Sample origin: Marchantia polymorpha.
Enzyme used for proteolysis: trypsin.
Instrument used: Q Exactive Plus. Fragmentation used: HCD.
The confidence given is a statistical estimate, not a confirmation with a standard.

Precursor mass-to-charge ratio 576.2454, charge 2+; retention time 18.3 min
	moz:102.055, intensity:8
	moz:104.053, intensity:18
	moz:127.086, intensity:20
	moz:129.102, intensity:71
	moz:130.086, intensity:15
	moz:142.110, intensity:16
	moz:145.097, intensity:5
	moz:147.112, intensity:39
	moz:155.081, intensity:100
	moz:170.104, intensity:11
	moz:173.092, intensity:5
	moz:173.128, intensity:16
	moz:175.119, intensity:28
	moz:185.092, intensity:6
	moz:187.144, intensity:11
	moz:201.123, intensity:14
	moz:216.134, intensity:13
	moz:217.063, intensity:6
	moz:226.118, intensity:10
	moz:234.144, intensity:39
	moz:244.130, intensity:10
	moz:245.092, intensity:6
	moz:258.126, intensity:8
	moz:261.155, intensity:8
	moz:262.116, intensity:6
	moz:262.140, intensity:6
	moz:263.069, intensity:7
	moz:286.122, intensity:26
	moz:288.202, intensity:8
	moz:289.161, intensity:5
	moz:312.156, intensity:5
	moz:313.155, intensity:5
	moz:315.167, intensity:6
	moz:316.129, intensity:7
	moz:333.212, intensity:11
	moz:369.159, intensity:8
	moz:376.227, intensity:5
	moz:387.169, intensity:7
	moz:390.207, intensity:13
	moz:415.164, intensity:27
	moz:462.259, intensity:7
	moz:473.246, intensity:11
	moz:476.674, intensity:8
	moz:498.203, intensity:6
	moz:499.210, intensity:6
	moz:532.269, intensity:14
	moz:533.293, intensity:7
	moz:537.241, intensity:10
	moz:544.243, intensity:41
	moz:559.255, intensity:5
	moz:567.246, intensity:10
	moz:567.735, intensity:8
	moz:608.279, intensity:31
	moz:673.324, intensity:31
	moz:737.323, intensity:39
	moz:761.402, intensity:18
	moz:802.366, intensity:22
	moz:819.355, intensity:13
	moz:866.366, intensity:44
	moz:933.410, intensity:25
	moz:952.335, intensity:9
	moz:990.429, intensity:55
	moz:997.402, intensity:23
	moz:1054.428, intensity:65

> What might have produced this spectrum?
PGMEEAM(ox)TNR
Certainty: confident, 99%
Other candidates: none found

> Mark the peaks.
102.055  imm. E
104.053  imm. M
127.086  a2
155.081  b2
175.119  y1
258.126  a3
286.122  b3
289.161  y2
369.159  y6^2
387.169  a4
390.207  y3
415.164  b4
473.246  y4-64
499.210  y8^2
537.241  y4
544.243  prec-64^2
567.246  prec-18^2
567.735  prec-17^2
608.279  y5
673.324  y6-64
737.323  y6
802.366  y7-64
866.366  y7
933.410  y8-64
990.429  y9-64
997.402  y8
1054.428  y9

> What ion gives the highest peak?
The m/z 155.081 peak is b2, meaning the first 2 residues (PG), charge 1+.

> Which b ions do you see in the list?
b2, b3 and b4.

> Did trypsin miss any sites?
It has none.